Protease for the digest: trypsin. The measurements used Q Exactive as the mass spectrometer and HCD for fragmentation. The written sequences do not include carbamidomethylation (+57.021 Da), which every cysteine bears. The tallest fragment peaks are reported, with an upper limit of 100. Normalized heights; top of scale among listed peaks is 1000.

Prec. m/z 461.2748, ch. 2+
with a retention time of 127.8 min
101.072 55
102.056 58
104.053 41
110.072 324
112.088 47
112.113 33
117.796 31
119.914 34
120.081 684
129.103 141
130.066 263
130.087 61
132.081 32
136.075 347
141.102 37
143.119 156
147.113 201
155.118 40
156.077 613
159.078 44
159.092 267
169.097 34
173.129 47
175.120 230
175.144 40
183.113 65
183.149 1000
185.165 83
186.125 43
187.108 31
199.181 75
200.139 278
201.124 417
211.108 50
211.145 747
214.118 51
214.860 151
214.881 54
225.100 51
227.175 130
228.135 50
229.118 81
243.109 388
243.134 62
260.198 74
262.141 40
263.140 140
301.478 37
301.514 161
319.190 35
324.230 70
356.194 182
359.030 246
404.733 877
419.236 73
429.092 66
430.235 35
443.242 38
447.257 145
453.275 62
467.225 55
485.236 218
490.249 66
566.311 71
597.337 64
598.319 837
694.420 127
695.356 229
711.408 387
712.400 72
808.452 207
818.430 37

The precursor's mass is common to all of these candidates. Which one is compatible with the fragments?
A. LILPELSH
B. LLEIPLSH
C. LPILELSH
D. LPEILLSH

C; LPILELSH.

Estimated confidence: near certain
What each peak is:
156.077 y1 +H
243.109 y2 +S
356.194 y3 +L
485.236 y4 +E
598.319 y5 +L
711.408 y6 +I
808.452 y7 +P
404.733 y7++
211.145 b2 +LP
324.230 b3 +I
225.100 y2-H2O
467.225 y4-H2O
183.149 a2
173.129 LS-CO internal
183.113 LS-H2O internal
199.181 IL-CO internal
201.124 LS internal
227.175 IL internal
243.134 LE internal
453.275 PILE internal
102.056 Imm-E
110.072 Imm-H